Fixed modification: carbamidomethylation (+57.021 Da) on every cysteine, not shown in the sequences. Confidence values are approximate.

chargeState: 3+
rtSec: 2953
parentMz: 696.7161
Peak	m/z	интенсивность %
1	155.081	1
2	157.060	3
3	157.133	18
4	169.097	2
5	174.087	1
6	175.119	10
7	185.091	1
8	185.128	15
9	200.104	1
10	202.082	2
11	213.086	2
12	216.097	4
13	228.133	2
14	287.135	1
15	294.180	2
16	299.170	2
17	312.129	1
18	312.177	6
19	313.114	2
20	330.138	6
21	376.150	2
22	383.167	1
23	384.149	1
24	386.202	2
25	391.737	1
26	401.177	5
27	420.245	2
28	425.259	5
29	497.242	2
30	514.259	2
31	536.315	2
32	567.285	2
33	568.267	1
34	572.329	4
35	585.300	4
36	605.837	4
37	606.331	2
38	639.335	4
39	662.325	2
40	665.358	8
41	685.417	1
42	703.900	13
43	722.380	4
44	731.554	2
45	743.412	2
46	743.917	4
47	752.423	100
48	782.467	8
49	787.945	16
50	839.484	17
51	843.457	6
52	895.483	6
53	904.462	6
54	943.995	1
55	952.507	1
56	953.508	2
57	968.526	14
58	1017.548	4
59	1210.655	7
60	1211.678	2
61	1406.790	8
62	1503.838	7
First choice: ALNSQAPPVK(gg)EGPLFIHR (0.99)
Monoisotopic mass: 2087.1276 Da; Intensity explained: 91%; Bonds covered: 15 of 17; Protein match: Ras GTPase-activating protein 4 (Rasa4, Q6PFQ7); Protein positions: 559-576; Precursor neutral mass: 2087.126 Da; Order not fixed by the main ion series: A1-L2, P8-V9
Peak identities: 175.119 = y1, 312.177 = y2, 425.259 = y3, 572.329 = y4, 685.417 = y5, 782.467 = y6, 391.737 = y6²⁺, 839.484 = y7, 420.245 = y7²⁺, 968.526 = y8, 1210.655 = y9, 605.837 = y9²⁺, 1406.790 = y11, 703.900 = y11²⁺, 1503.838 = y12, 752.423 = y12²⁺, 787.945 = y13²⁺, 895.483 = y15²⁺, 952.507 = y16²⁺, 185.128 = b2, 299.170 = b3, 386.202 = b4, 514.259 = b5, 585.300 = b6, 743.412 = y12-H2O²⁺, 743.917 = y12-NH3²⁺, 843.457 = y14-NH3²⁺, 943.995 = y16-NH3²⁺, 497.242 = b5-NH3, 567.285 = b6-H2O, 568.267 = b6-NH3, 157.133 = a2, 155.081 = GP internal, 169.097 = AP internal, 174.087 = NS-CO internal, 200.104 = QA internal, 202.082 = NS internal, 216.097 = SQ internal, 228.133 = LN internal, 287.135 = SQA internal, 294.180 = PPV internal, 312.129 = NSQ-H2O internal, 330.138 = NSQ internal, 401.177 = NSQA internal, 536.315 = PPVK(gg) internal, 665.358 = PPVK(gg)E internal, 722.380 = PPVK(gg)EG internal

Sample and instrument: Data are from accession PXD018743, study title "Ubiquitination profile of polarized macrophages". Organism(s): Mus musculus. The sample: material: macrophages; treatment: vehicle (PBS); extract: K-ε-GG ubiquitin remnant peptide enrichment. enzyme=trypsin. Run on Q Exactive, fragmented with HCD.